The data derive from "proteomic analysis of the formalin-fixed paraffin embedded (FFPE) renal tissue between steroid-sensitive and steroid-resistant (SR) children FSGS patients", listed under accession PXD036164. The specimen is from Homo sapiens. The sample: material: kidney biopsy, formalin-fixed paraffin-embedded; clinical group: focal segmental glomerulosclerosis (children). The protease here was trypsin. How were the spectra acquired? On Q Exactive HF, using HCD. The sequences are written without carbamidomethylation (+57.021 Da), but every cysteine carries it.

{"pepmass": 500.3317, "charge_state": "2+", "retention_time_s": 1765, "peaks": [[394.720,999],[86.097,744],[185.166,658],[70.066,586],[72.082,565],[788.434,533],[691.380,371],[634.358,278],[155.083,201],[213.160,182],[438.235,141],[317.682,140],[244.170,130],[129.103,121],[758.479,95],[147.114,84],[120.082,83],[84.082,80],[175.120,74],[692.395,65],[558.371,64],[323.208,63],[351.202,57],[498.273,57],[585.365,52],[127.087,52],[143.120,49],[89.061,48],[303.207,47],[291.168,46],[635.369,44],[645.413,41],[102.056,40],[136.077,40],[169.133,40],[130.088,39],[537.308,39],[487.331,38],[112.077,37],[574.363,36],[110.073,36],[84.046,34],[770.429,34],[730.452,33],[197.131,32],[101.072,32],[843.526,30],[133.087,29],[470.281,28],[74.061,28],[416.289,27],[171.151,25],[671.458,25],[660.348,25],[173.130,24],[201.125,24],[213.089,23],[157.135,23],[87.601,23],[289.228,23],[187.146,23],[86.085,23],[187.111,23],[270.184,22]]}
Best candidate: VVRPLFLR, probability 65%
Matched peaks: imm(L/I) at 86.097, imm(P) at 70.066, imm(V) at 72.082, imm(F) at 120.082, y1 at 175.120, y5^2 at 323.208, y5 at 645.413, a2 at 171.151